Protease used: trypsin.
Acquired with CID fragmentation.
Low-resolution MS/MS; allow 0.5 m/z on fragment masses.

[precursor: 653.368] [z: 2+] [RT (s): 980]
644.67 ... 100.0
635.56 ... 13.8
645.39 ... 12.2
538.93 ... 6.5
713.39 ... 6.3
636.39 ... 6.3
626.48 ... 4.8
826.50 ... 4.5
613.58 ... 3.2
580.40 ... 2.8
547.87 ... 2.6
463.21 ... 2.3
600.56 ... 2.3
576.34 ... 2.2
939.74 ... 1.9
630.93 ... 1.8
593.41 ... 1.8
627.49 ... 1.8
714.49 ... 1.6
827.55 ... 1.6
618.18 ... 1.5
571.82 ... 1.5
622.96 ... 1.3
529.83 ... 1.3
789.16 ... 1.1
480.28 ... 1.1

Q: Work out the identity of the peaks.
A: y5 (626.48); y6 (713.39); y7 (826.50); y9++ (538.93); b4-NH3 (463.21); b5-NH3 (576.34); p-H2O++ (644.67); y5 iso1 (627.49); y6 iso1 (714.49); y7 iso1 (827.55)

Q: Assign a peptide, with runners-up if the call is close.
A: QTHLLSTIQHK (0.99)

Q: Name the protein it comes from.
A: DNA replication and repair protein RecF (recF, A6QD43), residues 327 to 337.

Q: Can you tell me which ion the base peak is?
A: m/z 644.67 is labelled p-H2O++, which refers to the whole peptide after loss of water.

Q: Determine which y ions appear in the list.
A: y5, y6, y7 and y9.

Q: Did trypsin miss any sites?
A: Count: 0.